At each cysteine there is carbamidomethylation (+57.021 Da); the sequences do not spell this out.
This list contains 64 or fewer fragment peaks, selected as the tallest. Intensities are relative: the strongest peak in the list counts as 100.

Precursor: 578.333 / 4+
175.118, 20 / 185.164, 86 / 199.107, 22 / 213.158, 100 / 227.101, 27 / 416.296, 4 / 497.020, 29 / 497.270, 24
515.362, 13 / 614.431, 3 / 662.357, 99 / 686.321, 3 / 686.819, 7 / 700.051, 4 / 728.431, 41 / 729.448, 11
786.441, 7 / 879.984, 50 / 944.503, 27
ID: IVLPESTDDRVLTAADVVLKR
Match confidence: almost certain
Mods: none | Chemical formula: C101H176N28O33 | Backbone bonds with an ion: 9 of 20 | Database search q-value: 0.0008 | Observed mass: 2309.303 Da | Order not shown by the fragments: I1-V2, S6-D8, D9-D16, L19-K20
Fragment ions: y1 at 175.118; a2 at 185.164; int. PE-CO at 199.107; b2 at 213.158; int. PE at 227.101; y3 at 416.296; y18⁴⁺ at 497.020; y18⁴⁺ 13C at 497.270; y4 at 515.362; y5 at 614.431; y18³⁺ at 662.357; y19³⁺ at 700.051; y13²⁺ at 728.431; y16²⁺ at 879.984; y17²⁺ at 944.503

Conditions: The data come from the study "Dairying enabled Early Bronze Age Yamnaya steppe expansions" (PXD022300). The sample: organism: Homo sapiens; material: dental calculus (ancient). Digested with trypsin. The measurements were made on Q Exactive HF.